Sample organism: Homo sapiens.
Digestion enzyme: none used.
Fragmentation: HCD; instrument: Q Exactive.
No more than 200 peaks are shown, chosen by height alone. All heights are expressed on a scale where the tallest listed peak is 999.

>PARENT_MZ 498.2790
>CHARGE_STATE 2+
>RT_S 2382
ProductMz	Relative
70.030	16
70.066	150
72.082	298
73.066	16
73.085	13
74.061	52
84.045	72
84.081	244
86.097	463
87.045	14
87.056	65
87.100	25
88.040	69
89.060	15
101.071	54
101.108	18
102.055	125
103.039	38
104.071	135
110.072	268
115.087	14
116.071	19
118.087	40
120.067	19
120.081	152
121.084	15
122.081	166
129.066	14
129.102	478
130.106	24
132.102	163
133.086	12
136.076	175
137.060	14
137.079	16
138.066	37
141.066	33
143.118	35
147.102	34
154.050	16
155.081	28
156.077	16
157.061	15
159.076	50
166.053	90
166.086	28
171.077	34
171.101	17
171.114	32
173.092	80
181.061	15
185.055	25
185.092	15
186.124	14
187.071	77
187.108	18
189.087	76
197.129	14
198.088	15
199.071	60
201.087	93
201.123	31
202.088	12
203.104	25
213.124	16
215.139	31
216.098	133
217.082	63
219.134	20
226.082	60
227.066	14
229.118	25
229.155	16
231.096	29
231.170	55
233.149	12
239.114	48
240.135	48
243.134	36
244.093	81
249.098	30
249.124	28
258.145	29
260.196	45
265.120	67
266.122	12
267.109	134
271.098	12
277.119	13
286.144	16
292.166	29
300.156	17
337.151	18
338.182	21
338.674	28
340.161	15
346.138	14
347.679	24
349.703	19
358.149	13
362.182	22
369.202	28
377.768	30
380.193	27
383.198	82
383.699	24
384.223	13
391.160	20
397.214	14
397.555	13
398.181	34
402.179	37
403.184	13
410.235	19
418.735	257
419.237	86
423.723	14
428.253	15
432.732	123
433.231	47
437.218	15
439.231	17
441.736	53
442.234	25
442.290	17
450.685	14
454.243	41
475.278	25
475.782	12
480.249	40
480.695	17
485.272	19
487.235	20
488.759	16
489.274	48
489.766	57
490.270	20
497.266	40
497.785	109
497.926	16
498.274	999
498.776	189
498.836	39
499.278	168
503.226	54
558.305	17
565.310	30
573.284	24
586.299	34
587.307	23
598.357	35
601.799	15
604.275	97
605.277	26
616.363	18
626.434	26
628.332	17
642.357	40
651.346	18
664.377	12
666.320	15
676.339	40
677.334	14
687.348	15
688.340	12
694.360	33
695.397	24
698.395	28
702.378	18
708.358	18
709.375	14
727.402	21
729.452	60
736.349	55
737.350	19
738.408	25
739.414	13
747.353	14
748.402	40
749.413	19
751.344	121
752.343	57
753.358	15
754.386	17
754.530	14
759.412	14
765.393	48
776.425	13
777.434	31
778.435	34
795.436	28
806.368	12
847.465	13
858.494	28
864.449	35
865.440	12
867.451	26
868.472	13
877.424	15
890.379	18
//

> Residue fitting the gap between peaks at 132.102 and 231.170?
They sit 99.068 apart, and that matches valine (V) (residue mass 99.068).

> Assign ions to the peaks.
y1 (132.102), y2 (231.170), y6 (616.363), y7 (729.452), y8 (858.494), b2 (267.109), b3 (380.193), b4 (437.218), b5 (565.310), b6 (694.360), b6++ (347.679), b7 (765.393), b7++ (383.198), b8 (864.449), b8++ (432.732), y6-H2O (598.357), b2-H2O (249.098), b3-H2O (362.182), b6-H2O (676.339), b6-H2O++ (338.674), b8-H2O++ (423.723), a2 (239.114), p-H2O++ (489.274), p-NH3++ (489.766), int(ELG) (300.156), int(ELGK) (428.253), immonium V (72.082), immonium E-H2O (84.045), immonium K-NH3 (84.081), immonium L/I (86.097), immonium K (101.108), immonium E (102.055), immonium H (110.072), immonium V isotope (73.085), immonium L/I isotope (87.100), b7++ isotope (383.699), b8++ isotope (433.231), p-NH3++ isotope (490.270)

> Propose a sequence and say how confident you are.
HELGKEAVL 0.99
Probable co-eluting peptide: NEFTTHVM(ox) (2+, m/z 497.72): y1 (166.053), b2 (244.093), y2 (265.120), b3 (391.160), y3 (402.179), y4 (503.226), y5 (604.275), y6 (751.344)